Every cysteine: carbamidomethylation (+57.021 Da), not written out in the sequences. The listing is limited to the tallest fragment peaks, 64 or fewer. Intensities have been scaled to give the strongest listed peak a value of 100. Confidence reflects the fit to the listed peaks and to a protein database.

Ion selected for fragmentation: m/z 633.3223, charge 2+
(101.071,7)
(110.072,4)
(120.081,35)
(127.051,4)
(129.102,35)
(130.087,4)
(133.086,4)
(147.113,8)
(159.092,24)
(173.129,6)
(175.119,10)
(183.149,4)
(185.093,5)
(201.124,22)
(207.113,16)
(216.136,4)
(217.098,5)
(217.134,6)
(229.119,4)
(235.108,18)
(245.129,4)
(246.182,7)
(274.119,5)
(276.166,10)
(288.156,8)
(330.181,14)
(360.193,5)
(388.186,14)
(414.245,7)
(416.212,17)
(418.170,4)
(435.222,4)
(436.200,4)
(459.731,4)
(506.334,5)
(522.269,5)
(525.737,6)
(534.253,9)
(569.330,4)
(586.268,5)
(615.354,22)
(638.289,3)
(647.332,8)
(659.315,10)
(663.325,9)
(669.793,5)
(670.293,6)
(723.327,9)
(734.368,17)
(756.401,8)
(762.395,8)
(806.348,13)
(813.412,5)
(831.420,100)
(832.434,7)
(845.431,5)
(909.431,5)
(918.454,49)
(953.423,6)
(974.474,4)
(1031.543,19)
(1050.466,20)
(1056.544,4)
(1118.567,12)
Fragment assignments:
- y1 +R, 175.119
- y2 +T, 276.166
- y4 +EE, 534.253
- y5 +I, 647.332
- y6 +S, 734.368
- y7 +P, 831.420
- y7++, 416.212
- y8 +S, 918.454
- y8++, 459.731
- y9 +L, 1031.543
- y10 +S, 1118.567
- b2 +FS, 235.108
- b4 +LS, 435.222
- y3-NH3, 388.186
- y7-H2O, 813.412
- b2-H2O, 217.098
- b3-H2O, 330.181
- a2, 207.113
- internal-SL-CO, 173.129
- internal-SP, 185.093
- internal-SL, 201.124
- internal-SLS, 288.156
- immonium F, 120.081
Plausible peptides: {"FSLSPSIEETR": "99%"}
Calculated monoisotopic mass: 1264.6299 Da | Precursor error: +0.1 ppm | Bonds covered: 9 of 10 | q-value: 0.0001 | Protein: Altered inheritance of mitochondria protein 36, mitochondrial (AIM36, Q03798) | Protein positions: 119-129 | Measured neutral mass: 1264.630 Da | Stretches of unproven order: none

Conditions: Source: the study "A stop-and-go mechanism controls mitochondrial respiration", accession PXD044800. This one is from Saccharomyces cerevisiae. Proteins were proteolysed with trypsin. What were the spectra measured on? Orbitrap Exploris 480.